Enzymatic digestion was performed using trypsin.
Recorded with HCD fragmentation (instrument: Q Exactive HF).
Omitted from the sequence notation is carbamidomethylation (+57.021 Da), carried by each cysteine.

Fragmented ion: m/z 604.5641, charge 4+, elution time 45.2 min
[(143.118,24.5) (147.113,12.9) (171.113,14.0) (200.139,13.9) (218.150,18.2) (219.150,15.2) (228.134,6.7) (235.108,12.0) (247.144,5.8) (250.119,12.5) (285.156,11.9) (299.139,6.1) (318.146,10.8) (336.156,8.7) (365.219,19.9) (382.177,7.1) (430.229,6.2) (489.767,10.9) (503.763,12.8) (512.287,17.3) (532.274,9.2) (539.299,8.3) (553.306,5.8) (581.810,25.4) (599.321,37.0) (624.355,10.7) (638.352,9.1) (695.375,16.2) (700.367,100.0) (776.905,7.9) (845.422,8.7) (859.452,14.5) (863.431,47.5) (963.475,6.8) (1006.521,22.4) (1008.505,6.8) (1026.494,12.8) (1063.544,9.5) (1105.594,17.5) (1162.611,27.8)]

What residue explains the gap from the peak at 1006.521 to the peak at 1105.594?
The distance between the peaks is 99.073, which fits the residue mass of valine (V), 99.068.

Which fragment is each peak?
- 147.11: y1 +K
- 218.15: y2 +A
- 365.22: y3 +F
- 512.29: y4 +F
- 599.32: y5 +S
- 700.37: y6 +T
- 863.43: y7 +Y
- 1026.49: y8 +Y
- 200.14: b2 +AK
- 859.45: b8
- 430.23: b8++
- 1006.52: b9 +F
- 503.76: b9++
- 1105.59: b10 +V
- 1162.61: b11 +G
- 581.81: b11++
- 638.35: b12++ +I
- 695.38: b13++ +N
- 776.91: b14++ +Y
- 845.42: y7-H2O
- 143.12: internal GI-CO
- 171.11: internal GI
- 219.15: internal FV-CO
- 228.13: internal IN
- 235.11: internal SF
- 247.14: internal FV
- 285.16: internal GIN
- 318.15: internal TSF-H2O
- 336.16: internal TSF
- 382.18: internal SFF

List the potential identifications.
#1 AKLKDSTDFVGINYYTSFFAK (0.99)

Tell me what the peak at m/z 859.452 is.
m/z: 859.452 | Ion: b8 | Description: the first 8 residues (AKLKDSTD), charge 1+

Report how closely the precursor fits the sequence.
By calculation the m/z is 604.5612, which means an error of +4.7 ppm.

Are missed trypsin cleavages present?
The chain stayed uncut after K2 and K4, which makes 2.

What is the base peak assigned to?
It is y6 at m/z 700.367: the last 6 residues (TSFFAK), charge 1+.